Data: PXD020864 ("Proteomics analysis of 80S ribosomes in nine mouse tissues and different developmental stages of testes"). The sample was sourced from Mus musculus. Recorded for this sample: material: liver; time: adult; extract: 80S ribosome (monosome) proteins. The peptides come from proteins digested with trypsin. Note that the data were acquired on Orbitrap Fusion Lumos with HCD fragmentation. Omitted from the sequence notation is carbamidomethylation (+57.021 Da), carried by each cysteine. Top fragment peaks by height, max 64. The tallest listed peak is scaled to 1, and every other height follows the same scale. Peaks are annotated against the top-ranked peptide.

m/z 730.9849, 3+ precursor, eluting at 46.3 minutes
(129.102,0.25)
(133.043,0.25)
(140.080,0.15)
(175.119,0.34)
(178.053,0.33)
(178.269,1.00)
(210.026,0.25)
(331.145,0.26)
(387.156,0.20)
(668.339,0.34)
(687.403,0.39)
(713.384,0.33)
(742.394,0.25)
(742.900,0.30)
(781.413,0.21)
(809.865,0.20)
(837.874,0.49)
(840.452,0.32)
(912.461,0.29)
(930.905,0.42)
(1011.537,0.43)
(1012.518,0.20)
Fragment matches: 175.119: y1, 668.339: y5, 781.413: y6, 912.461: y7, 1011.537: y8, 837.874: y15^2, 930.905: y17^2, 331.145: b3, 133.043: C(cam) immonium
Sequence: LGCGEGGCGACTVMISKYDR, probable
Chemical formula: C87H143N27O31S4 | Precursor error: +0.1 ppm | Share of listed intensity explained: 42% | Bond coverage: 7 of 19 | Source protein: Xanthine dehydrogenase/oxidase (Xdh, Q00519)